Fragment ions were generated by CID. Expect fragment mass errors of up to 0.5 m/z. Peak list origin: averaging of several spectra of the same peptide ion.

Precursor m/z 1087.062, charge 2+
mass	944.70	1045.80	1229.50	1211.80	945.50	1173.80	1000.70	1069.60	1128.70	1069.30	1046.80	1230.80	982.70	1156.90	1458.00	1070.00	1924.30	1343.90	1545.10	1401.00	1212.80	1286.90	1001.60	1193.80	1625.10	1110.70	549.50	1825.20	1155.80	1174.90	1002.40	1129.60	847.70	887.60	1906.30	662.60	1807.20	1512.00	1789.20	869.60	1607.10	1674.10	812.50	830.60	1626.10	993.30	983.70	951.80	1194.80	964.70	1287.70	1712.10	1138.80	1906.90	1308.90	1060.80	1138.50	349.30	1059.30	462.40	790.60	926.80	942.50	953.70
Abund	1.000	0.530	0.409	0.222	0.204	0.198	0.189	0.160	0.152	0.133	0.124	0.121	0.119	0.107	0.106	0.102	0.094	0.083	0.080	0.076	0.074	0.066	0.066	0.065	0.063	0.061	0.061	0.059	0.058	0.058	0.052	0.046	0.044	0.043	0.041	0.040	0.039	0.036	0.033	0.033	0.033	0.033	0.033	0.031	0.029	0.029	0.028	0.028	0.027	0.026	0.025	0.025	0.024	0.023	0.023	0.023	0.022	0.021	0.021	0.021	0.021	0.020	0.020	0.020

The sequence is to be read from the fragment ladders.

The precursor sits at m/z 1087.062 with charge 2+, so the neutral mass is 2172.109 Da.

The y ladder begins at 19.018 (water plus a proton) and is read from the C-terminus:
y ion 349.30: +330.28 = a stretch that the mass alone does not identify
y ion 462.40: +113.10 = L/I
y ion 549.50: +87.10 = S
y ion 662.60: +113.10 = L/I
y ion 790.60: +128.00 = tentatively K/Q, or A + G, order unknown
y ion 847.70: +57.10 = G
y ion 944.70: +97.00 = P
y ion 1045.80: +101.10 = T
y ion 1173.80: +128.00 = K/Q
y ion 1286.90: +113.10 = L/I
y ion 1343.90: +57.00 = G
y ion 1401.00: +57.10 = G
y ion 1458.00: +57.00 = G
y ion 1545.10: +87.10 = S
y ion 1674.10: +129.00 = E
y ion 1789.20: +115.10 = D
The whole peptide (MH+) lies 383.92 above the last y ion, matching a stretch that the mass alone does not identify

b series, N-terminal residue first, counted from a proton (1.007):
b ion 887.60: +886.59 = a stretch that the mass alone does not identify
b ion 1000.70: +113.10 = L/I
b ion 1128.70: +128.00 = K/Q
b ion 1512.00: +383.30 = a stretch that the mass alone does not identify
b ion 1625.10: +113.10 = L/I
b ion 1712.10: +87.00 = S
b ion 1825.20: +113.10 = L/I
b ion 1924.30: +99.10 = V
Gap between the last b ion and the whole peptide (MH+, less water): 230.81 = tentatively C + K/Q, order unknown

What the steps support is <383.92>DESGGGL(K/Q)TPG<128.00>LSLV<230.81>; they leave the rest open. Each L may be isoleucine.

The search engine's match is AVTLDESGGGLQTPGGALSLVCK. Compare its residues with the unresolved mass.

383.92: AVTL, 384.237 by calculation
128.00: GA, 128.059 by calculation
230.81: CK, 231.104 by calculation
Whole peptide: calculated 2172.110 Da, measured 2172.109.

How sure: 0.99
Peaks accounted for:
  349.30 y3
  462.40 y4
  549.50 y5
  662.60 y6
  790.60 y8
  847.70 y9
  944.70 y10
  1045.80 y11
  1173.80 y12
  1286.90 y13
  1343.90 y14
  1401.00 y15
  1458.00 y16
  1545.10 y17
  1674.10 y18
  1789.20 y19
  951.80 y20^2
  887.60 b10
  1000.70 b11
  1128.70 b12
  1512.00 b17
  1625.10 b18
  1712.10 b19
  1825.20 b20
  1924.30 b21
  926.80 y10-H2O
  1155.80 y12-H2O
  1156.90 y12-NH3
  812.50 b9-H2O
  869.60 b10-H2O
  982.70 b11-H2O
  1110.70 b12-H2O
  1211.80 b13-H2O
  1308.90 b14-H2O
  1607.10 b18-H2O
  1807.20 b20-H2O
  1906.30 b21-H2O
  1001.60 b11 iso1
  1046.80 y11 iso1
  1129.60 b12 iso1
  1174.90 y12 iso1
  1626.10 b18 iso1